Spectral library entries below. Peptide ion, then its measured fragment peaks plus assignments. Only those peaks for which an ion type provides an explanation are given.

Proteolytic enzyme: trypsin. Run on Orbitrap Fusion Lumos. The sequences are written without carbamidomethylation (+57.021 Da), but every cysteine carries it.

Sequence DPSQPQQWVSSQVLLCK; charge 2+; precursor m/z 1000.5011
-----
peak_mz=101.071 I=18 ann=immonium Q
peak_mz=147.112 I=10 ann=y1
peak_mz=185.092 I=55 ann=a2
peak_mz=195.076 I=8 ann=b2-H2O
peak_mz=198.088 I=7 ann=int. SQ-H2O
peak_mz=198.123 I=9 ann=int. QP-CO
peak_mz=213.087 I=41 ann=b2
peak_mz=216.097 I=14 ann=int. SQ
peak_mz=226.118 I=50 ann=int. QP
peak_mz=274.121 I=9 ann=int. LC
peak_mz=282.108 I=50 ann=b3-H2O
peak_mz=289.132 I=10 ann=y2-H2O
peak_mz=295.139 I=13 ann=int. PSQ-H2O
peak_mz=300.117 I=40 ann=b3
peak_mz=303.128 I=8 ann=int. SSQ
peak_mz=307.143 I=92 ann=y2
peak_mz=313.150 I=14 ann=int. PSQ
peak_mz=354.177 I=75 ann=int. QPQ
peak_mz=402.197 I=21 ann=int. VSSQ
peak_mz=410.165 I=43 ann=b4-H2O
peak_mz=414.213 I=10 ann=int. QWV
peak_mz=420.227 I=50 ann=y3
peak_mz=428.177 I=39 ann=b4
peak_mz=533.311 I=46 ann=y4
peak_mz=540.257 I=36 ann=int. PQQW
peak_mz=632.378 I=25 ann=y5
peak_mz=639.324 I=31 ann=int. PQQWV
peak_mz=653.282 I=7 ann=b6
peak_mz=760.439 I=11 ann=y6
peak_mz=781.350 I=10 ann=b7
peak_mz=847.470 I=25 ann=y7
peak_mz=934.502 I=86 ann=y8
peak_mz=967.429 I=11 ann=b8
peak_mz=1033.570 I=55 ann=y9
peak_mz=1066.499 I=9 ann=b9
peak_mz=1219.647 I=53 ann=y10
peak_mz=1329.686 I=10 ann=y11-H2O
peak_mz=1347.709 I=27 ann=y11
peak_mz=1475.766 I=7 ann=y12
peak_mz=1555.792 I=16 ann=y13-NH3
peak_mz=1572.819 I=100 ann=y13
-----
ID confidence: 0.99

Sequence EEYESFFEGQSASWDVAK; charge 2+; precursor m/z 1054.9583
-----
peak_mz=102.055 I=11 ann=a1
peak_mz=120.081 I=23 ann=immonium F
peak_mz=129.102 I=9 ann=y1-H2O
peak_mz=130.086 I=5 ann=y1-NH3
peak_mz=136.075 I=100 ann=immonium Y
peak_mz=147.113 I=11 ann=y1
peak_mz=159.092 I=5 ann=immonium W
peak_mz=199.071 I=9 ann=int. ES-H2O
peak_mz=207.112 I=6 ann=int. SF-CO
peak_mz=217.081 I=5 ann=int. ES
peak_mz=218.149 I=27 ann=y2
peak_mz=231.097 I=22 ann=a2
peak_mz=235.107 I=9 ann=int. SF
peak_mz=241.081 I=18 ann=b2-H2O
peak_mz=249.123 I=5 ann=int. FE-CO
peak_mz=259.092 I=75 ann=b2
peak_mz=265.118 I=15 ann=int. EY-CO
peak_mz=275.103 I=7 ann=int. EY-H2O
peak_mz=277.117 I=16 ann=int. FE
peak_mz=293.112 I=51 ann=int. EY
peak_mz=302.113 I=6 ann=int. WD
peak_mz=315.130 I=5 ann=int. EGQ
peak_mz=317.218 I=14 ann=y3
peak_mz=362.133 I=31 ann=int. YES-H2O
peak_mz=380.143 I=21 ann=int. YES
peak_mz=389.145 I=25 ann=int. SWD
peak_mz=404.144 I=31 ann=b3-H2O
peak_mz=422.155 I=16 ann=b3
peak_mz=432.244 I=29 ann=y4
peak_mz=460.185 I=9 ann=int. ASWD
peak_mz=481.205 I=5 ann=int. FFEG
peak_mz=511.216 I=5 ann=int. ESFF
peak_mz=533.186 I=6 ann=b4-H2O
peak_mz=618.325 I=27 ann=y5
peak_mz=620.223 I=13 ann=b5-H2O
peak_mz=705.359 I=37 ann=y6
peak_mz=776.392 I=18 ann=y7
peak_mz=863.422 I=40 ann=y8
peak_mz=974.461 I=8 ann=y9-NH3
peak_mz=1048.501 I=72 ann=y10
peak_mz=1177.545 I=33 ann=y11
peak_mz=1324.621 I=42 ann=y12
peak_mz=1471.689 I=14 ann=y13
peak_mz=1558.706 I=15 ann=y14
-----
ID confidence: 0.99

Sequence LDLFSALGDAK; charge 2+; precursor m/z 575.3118
-----
peak_mz=120.081 I=11 ann=immonium F
peak_mz=129.102 I=5 ann=y1-H2O
peak_mz=130.086 I=2 ann=y1-NH3
peak_mz=147.113 I=5 ann=y1
peak_mz=157.133 I=5 ann=int. AL-CO
peak_mz=185.128 I=3 ann=int. AL
peak_mz=200.139 I=2 ann=y2-H2O
peak_mz=201.123 I=26 ann=a2
peak_mz=217.097 I=2 ann=int. FS-H2O
peak_mz=218.149 I=24 ann=y2
peak_mz=229.118 I=51 ann=b2
peak_mz=233.165 I=15 ann=int. LF-CO
peak_mz=235.108 I=2 ann=int. FS
peak_mz=261.158 I=7 ann=int. LF
peak_mz=272.160 I=2 ann=int. SAL
peak_mz=286.138 I=4 ann=int. LGD
peak_mz=314.206 I=2 ann=a3
peak_mz=330.182 I=3 ann=int. LFS-H2O
peak_mz=333.175 I=7 ann=y3
peak_mz=342.202 I=19 ann=b3
peak_mz=348.190 I=2 ann=int. LFS
peak_mz=357.176 I=4 ann=int. ALGD
peak_mz=376.187 I=3 ann=int. DLF
peak_mz=390.197 I=23 ann=y4
peak_mz=419.228 I=2 ann=int. LFSA
peak_mz=452.252 I=2 ann=y9-H2O 2+
peak_mz=503.281 I=23 ann=y5
peak_mz=643.340 I=3 ann=y7-H2O
peak_mz=661.350 I=100 ann=y7
peak_mz=790.409 I=6 ann=y8-H2O
peak_mz=808.418 I=83 ann=y8
peak_mz=921.502 I=40 ann=y9
peak_mz=1018.519 I=2 ann=y10-H2O
peak_mz=1036.531 I=32 ann=y10
-----
ID confidence: 0.99

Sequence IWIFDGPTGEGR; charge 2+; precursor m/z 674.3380
-----
peak_mz=120.081 I=3 ann=immonium F
peak_mz=159.091 I=10 ann=immonium W
peak_mz=175.119 I=3 ann=y1
peak_mz=232.140 I=8 ann=y2
peak_mz=233.165 I=4 ann=int. IF-CO
peak_mz=261.159 I=2 ann=int. IF
peak_mz=272.175 I=59 ann=a2
peak_mz=300.170 I=95 ann=b2
peak_mz=376.186 I=2 ann=int. IFD
peak_mz=413.254 I=7 ann=b3
peak_mz=418.204 I=4 ann=y4
peak_mz=519.252 I=1 ann=y5
peak_mz=599.276 I=1 ann=y6-NH3
peak_mz=616.304 I=15 ann=y6
peak_mz=655.317 I=2 ann=y7-H2O
peak_mz=656.301 I=5 ann=y7-NH3
peak_mz=770.337 I=1 ann=y8-H2O
peak_mz=771.329 I=2 ann=y8-NH3
peak_mz=788.352 I=41 ann=y8
peak_mz=917.409 I=6 ann=y9-H2O
peak_mz=935.420 I=100 ann=y9
peak_mz=1030.496 I=2 ann=y10-H2O
peak_mz=1031.486 I=3 ann=y10-NH3
peak_mz=1048.504 I=94 ann=y10
peak_mz=1234.585 I=6 ann=y11
-----
ID confidence: 0.99

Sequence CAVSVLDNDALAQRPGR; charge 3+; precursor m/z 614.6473
-----
peak_mz=133.043 I=5 ann=a1
peak_mz=159.112 I=3 ann=int. VS-CO
peak_mz=175.119 I=2 ann=y1
peak_mz=187.107 I=3 ann=int. VS
peak_mz=204.080 I=26 ann=a2
peak_mz=232.075 I=25 ann=b2
peak_mz=303.148 I=3 ann=a3
peak_mz=329.193 I=7 ann=y3
peak_mz=331.143 I=15 ann=b3
peak_mz=400.164 I=5 ann=b4-H2O
peak_mz=418.175 I=2 ann=b4
peak_mz=468.270 I=2 ann=y4-NH3
peak_mz=596.324 I=2 ann=y5-NH3
peak_mz=667.362 I=5 ann=y6-NH3
peak_mz=684.389 I=1 ann=y6
peak_mz=747.395 I=2 ann=y14-H2O 2+
peak_mz=747.890 I=3 ann=y14-NH3 2+
peak_mz=780.448 I=2 ann=y7-NH3
peak_mz=851.482 I=2 ann=y8-NH3
peak_mz=868.510 I=27 ann=y8
peak_mz=966.513 I=1 ann=y9-NH3
peak_mz=983.536 I=2 ann=y9
peak_mz=1080.552 I=3 ann=y10-NH3
peak_mz=1097.579 I=31 ann=y10
peak_mz=1194.586 I=1 ann=y11-H2O
peak_mz=1195.575 I=2 ann=y11-NH3
peak_mz=1212.606 I=16 ann=y11
peak_mz=1308.671 I=2 ann=y12-NH3
peak_mz=1325.690 I=43 ann=y12
peak_mz=1424.759 I=24 ann=y13
peak_mz=1511.790 I=100 ann=y14
peak_mz=1592.850 I=5 ann=y15-H2O
peak_mz=1610.858 I=62 ann=y15
peak_mz=1681.895 I=11 ann=y16
-----
ID confidence: 0.99